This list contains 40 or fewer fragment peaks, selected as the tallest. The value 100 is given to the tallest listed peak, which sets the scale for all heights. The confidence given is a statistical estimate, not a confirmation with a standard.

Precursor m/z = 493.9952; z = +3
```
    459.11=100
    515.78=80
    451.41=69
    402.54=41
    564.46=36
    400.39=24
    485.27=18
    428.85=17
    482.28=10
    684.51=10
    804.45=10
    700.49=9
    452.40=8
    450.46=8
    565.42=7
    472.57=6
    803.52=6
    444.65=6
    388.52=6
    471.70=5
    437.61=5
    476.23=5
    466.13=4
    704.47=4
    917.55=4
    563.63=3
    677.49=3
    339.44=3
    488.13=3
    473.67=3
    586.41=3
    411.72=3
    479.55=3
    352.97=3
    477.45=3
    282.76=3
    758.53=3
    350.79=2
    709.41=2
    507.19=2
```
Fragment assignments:
282.76,y2²⁺
339.44,y3²⁺
352.97,b4²⁺
402.54,b5²⁺
451.41,y1
452.40,y1 iso1
459.11,b6²⁺
515.78,b7²⁺
564.46,y2
565.42,y2 iso1
677.49,y3
704.47,b4
803.52,b5
Match: [+304.2071]-TGIQVLLK[+304.2071] 70%; or [+304.2071]-QLASVILK[+304.2071] 25%

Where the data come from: Source species: Homo sapiens. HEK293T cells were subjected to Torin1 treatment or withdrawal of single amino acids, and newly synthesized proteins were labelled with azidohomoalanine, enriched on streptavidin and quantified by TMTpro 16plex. Experimental condition: strain: HEK293T; material: cultured cells; extract: AHA-labelled newly synthesized proteins, streptavidin enrichment. Digested with trypsin. Tandem mass spectra were obtained on Orbitrap Fusion Lumos by means of CID fragmentation. Expect fragment mass errors of up to 0.5 m/z.